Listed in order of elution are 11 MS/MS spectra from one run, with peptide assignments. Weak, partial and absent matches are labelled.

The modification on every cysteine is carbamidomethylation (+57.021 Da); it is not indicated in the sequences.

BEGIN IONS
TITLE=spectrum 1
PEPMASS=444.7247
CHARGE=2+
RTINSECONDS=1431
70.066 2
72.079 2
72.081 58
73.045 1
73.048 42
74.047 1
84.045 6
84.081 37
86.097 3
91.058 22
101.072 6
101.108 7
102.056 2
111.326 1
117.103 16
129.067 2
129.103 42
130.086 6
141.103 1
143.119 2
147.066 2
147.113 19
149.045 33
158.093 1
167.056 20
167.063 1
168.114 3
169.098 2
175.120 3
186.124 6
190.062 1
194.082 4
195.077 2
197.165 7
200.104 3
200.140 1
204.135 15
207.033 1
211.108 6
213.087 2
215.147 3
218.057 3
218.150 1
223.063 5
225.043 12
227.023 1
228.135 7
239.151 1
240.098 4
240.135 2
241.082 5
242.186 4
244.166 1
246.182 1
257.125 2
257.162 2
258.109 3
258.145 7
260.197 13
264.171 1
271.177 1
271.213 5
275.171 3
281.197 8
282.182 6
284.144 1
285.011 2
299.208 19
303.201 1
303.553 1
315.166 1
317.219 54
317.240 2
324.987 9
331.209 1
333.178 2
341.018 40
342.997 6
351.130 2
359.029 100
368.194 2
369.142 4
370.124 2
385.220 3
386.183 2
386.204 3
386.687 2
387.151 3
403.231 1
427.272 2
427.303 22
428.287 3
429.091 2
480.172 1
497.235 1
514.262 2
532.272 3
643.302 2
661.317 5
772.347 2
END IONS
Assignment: VQEEQQK (85%) or another sequence or form (15%)
Elemental formula: C36H61N11O15
Bonds covered: 5 of 6
Organism: Staphylococcus aureus
Neutral mass: 887.435 Da
Assigned peaks:
- imm V, 72.081
- imm E-H2O, 84.045
- imm K-NH3, 84.081
- imm Q, 101.072
- imm K, 101.108
- imm E, 102.056
- y1-H2O+, 129.103
- y1-NH3+, 130.086
- y1+, 147.113
- a2+, 200.140
- b2-NH3+, 211.108
- b2+, 228.135
- y2-H2O+, 257.162
- y2-NH3+, 258.145
- y2+, 275.171
- y3-H2O+, 385.220
- y6-H2O++, 386.183
- y3-NH3+, 386.204
- y3+, 403.231
- y4-H2O+, 514.262
- y4+, 532.272
- y5-H2O+, 643.302
- y5+, 661.317
- y6-NH3+, 772.347

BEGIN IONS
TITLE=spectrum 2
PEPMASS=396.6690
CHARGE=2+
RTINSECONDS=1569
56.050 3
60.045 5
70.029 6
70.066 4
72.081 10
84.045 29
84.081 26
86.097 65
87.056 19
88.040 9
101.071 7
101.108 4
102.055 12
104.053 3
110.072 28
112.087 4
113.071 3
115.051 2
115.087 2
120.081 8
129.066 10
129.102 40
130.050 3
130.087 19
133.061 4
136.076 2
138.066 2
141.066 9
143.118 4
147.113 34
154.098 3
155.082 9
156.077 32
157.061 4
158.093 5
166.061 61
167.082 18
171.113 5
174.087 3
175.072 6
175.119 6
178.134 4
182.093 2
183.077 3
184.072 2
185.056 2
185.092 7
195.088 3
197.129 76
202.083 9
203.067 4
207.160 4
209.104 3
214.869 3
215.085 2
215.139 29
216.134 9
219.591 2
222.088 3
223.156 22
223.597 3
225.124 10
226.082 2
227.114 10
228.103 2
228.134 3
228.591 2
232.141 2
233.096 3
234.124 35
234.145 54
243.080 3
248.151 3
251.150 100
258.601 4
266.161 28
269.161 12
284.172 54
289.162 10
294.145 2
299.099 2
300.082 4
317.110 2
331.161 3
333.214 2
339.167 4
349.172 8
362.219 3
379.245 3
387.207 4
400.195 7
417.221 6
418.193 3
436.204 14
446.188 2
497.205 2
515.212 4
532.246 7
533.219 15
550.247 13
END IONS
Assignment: EMDQGGR (80%) or another sequence or form (20%)
Neutral mass: 791.323 Da
Assigned peaks:
- imm E-H2O, 84.045
- imm D, 88.040
- imm Q, 101.071
- a1+, 102.055
- imm M, 104.053
- imm R-NH3, 112.087
- y1-NH3+, 158.093
- y1+, 175.119
- y2+, 232.141
- a2+, 233.096
- b2-H2O+, 243.080
- y3+, 289.162
- y4-NH3+, 400.195
- y4+, 417.221
- y5+, 532.246

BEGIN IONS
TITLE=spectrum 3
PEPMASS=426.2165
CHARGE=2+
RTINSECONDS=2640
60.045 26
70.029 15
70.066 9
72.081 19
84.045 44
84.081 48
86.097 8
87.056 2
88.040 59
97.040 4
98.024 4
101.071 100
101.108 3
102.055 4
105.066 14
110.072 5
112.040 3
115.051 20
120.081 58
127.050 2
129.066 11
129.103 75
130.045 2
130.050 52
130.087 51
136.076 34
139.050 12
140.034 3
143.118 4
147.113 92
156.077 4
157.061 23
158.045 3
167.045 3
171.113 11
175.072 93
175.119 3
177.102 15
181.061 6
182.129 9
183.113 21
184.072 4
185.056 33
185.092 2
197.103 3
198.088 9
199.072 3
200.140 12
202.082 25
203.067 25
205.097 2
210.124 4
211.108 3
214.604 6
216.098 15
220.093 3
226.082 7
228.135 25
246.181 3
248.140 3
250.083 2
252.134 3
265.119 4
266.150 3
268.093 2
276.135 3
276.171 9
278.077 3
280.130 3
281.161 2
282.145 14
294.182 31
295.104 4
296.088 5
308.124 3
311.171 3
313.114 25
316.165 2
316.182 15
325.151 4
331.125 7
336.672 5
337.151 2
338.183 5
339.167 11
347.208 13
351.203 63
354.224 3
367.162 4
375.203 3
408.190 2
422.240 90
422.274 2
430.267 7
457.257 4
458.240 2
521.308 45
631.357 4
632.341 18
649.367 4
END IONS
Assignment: TNDVQFK (50%) or another sequence or form (50%)
Neutral mass: 850.418 Da
Assigned peaks:
- imm V, 72.081
- imm Q-NH3, 84.045
- imm K-NH3, 84.081
- imm N, 87.056
- imm D, 88.040
- imm Q, 101.071
- imm K, 101.108
- imm F, 120.081
- y1-H2O+, 129.103
- y1-NH3+, 130.087
- y1+, 147.113
- b2-H2O+, 198.088
- b2-NH3+, 199.072
- b2+, 216.098
- y2-H2O+, 276.171
- y2+, 294.182
- b3-H2O+, 313.114
- b3+, 331.125
- int. VQF, 375.203
- y3+, 422.240
- y4+, 521.308

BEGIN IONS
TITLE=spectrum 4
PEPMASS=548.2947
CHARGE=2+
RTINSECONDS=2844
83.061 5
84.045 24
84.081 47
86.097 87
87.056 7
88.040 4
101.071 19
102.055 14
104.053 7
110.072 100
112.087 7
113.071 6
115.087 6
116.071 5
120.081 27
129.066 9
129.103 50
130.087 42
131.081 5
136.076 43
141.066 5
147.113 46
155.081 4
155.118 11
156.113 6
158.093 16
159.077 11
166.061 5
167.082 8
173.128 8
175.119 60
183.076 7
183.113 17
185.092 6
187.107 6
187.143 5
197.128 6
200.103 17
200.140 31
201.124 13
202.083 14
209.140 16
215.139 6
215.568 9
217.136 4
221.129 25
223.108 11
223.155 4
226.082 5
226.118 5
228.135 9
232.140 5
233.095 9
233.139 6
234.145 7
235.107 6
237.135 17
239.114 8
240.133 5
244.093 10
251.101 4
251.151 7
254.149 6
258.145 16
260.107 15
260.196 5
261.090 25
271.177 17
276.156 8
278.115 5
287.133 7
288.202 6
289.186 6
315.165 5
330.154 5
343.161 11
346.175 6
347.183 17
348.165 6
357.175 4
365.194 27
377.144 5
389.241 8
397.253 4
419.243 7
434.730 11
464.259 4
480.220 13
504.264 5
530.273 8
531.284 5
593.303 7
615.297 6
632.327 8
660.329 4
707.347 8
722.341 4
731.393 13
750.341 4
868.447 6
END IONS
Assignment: LNHDNLLEK (75%) or another sequence or form (25%)
Neutral mass: 1094.575 Da
Assigned peaks:
- imm E-H2O, 84.045
- imm K-NH3, 84.081
- imm L/I, 86.097
- imm N, 87.056
- imm D, 88.040
- imm E, 102.055
- imm H, 110.072
- y1-H2O+, 129.103
- y1-NH3+, 130.087
- y1+, 147.113
- a2+, 200.140
- b2+, 228.135
- y2-H2O+, 258.145
- y2+, 276.156
- int. DNL, 343.161
- b3-H2O+, 347.183
- b3-NH3+, 348.165
- b3+, 365.194
- y3+, 389.241
- y7++, 434.730
- b4+, 480.220
- b6+, 707.347
- y6+, 731.393
- y7+, 868.447

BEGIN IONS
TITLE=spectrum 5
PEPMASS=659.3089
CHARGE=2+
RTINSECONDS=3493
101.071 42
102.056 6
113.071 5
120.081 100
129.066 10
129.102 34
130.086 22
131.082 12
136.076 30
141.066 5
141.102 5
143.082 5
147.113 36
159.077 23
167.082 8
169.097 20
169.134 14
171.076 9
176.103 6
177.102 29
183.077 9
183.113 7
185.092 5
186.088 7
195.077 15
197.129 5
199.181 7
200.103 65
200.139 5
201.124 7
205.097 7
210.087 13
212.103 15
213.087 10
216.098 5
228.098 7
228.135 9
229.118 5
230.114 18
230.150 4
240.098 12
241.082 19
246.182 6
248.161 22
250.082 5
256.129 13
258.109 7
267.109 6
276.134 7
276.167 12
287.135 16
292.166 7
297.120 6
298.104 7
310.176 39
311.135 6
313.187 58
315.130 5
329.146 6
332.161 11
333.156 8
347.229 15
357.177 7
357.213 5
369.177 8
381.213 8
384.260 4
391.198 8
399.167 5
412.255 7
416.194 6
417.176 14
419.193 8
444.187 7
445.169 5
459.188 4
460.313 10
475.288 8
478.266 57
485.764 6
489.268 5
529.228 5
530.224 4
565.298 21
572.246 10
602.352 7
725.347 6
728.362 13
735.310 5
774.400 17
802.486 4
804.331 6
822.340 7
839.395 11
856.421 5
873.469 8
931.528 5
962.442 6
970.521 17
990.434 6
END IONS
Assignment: no reliable match
Neutral mass: 1316.603 Da

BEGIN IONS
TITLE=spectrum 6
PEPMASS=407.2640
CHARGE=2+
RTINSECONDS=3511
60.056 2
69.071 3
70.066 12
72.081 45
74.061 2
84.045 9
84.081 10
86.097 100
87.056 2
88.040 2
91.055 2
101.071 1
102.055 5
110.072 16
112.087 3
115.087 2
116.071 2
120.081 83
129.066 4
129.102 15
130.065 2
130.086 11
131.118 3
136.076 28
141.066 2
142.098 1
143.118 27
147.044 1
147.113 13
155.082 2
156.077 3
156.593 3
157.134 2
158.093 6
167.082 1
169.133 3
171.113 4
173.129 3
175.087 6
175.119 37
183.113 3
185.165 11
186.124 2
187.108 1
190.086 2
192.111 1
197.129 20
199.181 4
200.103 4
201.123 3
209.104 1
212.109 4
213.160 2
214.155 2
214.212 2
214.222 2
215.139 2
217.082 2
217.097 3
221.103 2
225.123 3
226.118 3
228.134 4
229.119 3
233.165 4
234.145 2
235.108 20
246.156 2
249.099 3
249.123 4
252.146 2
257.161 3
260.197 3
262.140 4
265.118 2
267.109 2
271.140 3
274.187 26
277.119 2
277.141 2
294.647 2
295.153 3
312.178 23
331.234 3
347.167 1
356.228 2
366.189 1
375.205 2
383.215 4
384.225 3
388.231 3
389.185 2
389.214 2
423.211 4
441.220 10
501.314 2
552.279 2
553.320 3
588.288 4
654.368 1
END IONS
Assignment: not identified
Neutral mass: 812.513 Da

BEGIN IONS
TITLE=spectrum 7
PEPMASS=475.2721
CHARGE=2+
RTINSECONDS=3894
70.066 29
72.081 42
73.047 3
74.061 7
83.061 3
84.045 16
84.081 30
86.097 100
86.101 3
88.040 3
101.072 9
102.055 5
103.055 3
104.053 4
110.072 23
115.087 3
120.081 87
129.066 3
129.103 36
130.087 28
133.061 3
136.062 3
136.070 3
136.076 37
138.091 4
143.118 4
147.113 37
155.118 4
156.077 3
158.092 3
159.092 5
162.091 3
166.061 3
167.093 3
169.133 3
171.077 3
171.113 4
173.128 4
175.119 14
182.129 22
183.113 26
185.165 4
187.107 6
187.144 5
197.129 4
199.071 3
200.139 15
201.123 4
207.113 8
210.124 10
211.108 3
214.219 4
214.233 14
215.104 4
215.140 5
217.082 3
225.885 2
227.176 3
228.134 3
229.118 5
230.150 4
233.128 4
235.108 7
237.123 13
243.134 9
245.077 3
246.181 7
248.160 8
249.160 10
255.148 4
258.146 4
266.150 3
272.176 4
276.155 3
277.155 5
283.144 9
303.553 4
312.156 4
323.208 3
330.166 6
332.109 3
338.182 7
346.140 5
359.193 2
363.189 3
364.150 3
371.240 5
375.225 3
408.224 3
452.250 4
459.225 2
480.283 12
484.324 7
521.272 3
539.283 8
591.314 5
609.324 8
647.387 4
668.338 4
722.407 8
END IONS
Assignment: QVLESFVK (85%) or another sequence or form (15%)
Elemental formula: C44H72N10O13
Bonds covered: 5 of 7
Neutral mass: 948.530 Da
Assigned peaks:
- imm V, 72.081
- imm E-H2O, 84.045
- imm K-NH3, 84.081
- imm L/I, 86.097
- a1+, 101.072
- imm E, 102.055
- imm F, 120.081
- y1-H2O+, 129.103
- y1-NH3+, 130.087
- y1+, 147.113
- int. ES-H2O, 199.071
- a2+, 200.139
- int. SF-CO, 207.113
- b2-H2O+, 210.124
- b2-NH3+, 211.108
- int. LE-CO, 215.140
- int. ES, 217.082
- b2+, 228.134
- int. SF, 235.108
- int. LE, 243.134
- y2+, 246.181
- int. LES-H2O, 312.156
- b3-H2O+, 323.208
- int. LES, 330.166
- int. ESF-H2O, 346.140
- int. ESF, 364.150
- b4-H2O+, 452.250
- y4+, 480.283
- b5-H2O+, 539.283
- y5-H2O+, 591.314
- y5+, 609.324
- y6+, 722.407

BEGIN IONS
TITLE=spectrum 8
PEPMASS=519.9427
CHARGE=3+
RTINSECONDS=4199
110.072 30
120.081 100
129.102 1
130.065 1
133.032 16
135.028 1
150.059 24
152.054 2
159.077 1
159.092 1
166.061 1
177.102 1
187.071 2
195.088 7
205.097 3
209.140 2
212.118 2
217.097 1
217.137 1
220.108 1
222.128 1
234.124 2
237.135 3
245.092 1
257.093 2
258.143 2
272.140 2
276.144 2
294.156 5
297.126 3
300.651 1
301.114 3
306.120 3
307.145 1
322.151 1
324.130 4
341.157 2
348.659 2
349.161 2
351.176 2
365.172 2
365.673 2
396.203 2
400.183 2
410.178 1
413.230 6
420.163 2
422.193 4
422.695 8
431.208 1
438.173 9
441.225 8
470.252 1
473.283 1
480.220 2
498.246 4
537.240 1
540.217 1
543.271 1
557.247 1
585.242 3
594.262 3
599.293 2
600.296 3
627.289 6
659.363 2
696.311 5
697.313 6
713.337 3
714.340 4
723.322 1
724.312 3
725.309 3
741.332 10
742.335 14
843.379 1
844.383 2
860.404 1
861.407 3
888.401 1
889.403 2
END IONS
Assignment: no peptide assigned
Neutral mass: 1556.806 Da

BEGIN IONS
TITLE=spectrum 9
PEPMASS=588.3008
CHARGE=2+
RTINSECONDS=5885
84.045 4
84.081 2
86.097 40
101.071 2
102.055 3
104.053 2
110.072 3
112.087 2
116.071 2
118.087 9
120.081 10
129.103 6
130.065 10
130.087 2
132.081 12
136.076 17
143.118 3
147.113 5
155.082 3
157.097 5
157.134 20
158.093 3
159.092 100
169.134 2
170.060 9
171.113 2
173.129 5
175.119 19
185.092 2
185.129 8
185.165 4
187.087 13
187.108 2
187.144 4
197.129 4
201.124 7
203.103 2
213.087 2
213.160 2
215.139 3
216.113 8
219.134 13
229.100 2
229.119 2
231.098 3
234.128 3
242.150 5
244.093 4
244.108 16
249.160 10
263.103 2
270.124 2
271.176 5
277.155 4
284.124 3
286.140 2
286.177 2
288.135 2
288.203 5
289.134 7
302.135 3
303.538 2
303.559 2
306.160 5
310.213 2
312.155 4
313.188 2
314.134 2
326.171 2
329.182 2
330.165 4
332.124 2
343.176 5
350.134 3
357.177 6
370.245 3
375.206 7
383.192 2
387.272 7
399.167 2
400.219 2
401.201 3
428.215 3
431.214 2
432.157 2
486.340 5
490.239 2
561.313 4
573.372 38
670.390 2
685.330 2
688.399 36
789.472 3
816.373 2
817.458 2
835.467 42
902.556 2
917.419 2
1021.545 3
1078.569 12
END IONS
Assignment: ALGADIWTETV (75%) or another sequence or form (25%)
Neutral mass: 1174.587 Da
Assigned peaks:
- imm E-H2O, 84.045
- imm L/I, 86.097
- imm E, 102.055
- y1+, 118.087
- a2+, 157.134
- imm W, 159.092
- b2+, 185.129
- y2-H2O+, 201.124
- y2+, 219.134
- b3+, 242.150
- int. GAD, 244.093
- b4+, 313.188
- y3-H2O+, 330.165
- int. LGAD, 357.177
- a5+, 400.219
- b5+, 428.215
- y4-H2O+, 431.214

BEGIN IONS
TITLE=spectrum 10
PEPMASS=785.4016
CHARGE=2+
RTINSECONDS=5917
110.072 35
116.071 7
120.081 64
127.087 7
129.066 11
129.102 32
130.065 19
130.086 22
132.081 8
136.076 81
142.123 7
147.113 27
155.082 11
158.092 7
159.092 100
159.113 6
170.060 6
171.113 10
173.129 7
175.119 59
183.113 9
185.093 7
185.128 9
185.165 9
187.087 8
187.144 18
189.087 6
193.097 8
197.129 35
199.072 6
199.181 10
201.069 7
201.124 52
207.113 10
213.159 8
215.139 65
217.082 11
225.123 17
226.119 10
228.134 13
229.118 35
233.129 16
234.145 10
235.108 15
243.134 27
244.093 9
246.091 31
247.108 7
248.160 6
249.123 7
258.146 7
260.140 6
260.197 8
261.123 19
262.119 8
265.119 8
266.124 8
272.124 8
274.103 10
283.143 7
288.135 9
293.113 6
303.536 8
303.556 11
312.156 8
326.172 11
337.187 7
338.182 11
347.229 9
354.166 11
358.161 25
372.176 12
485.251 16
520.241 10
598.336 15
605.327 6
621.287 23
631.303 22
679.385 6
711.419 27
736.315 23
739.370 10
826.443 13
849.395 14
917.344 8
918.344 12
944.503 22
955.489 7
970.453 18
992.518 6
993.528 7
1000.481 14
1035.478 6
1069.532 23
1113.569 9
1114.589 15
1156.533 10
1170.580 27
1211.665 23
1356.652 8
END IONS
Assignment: no confident match
Neutral mass: 1568.789 Da

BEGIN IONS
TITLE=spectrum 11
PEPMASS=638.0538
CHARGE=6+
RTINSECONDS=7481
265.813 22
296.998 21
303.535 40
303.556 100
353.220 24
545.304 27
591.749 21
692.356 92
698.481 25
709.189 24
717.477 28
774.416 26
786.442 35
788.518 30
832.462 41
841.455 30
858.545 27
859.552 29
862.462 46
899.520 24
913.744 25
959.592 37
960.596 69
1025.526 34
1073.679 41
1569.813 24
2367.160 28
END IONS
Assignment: no reliable match
Neutral mass: 3822.279 Da

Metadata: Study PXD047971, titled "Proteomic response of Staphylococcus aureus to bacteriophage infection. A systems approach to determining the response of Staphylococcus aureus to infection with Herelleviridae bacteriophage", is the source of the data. The sample under study is from Staphylococcus aureus. Recorded for this sample: strain: SA191REV (sequence type 239); material: cells; medium: LB. The protease here was trypsin. Mass spectrometer used: Q Exactive HF.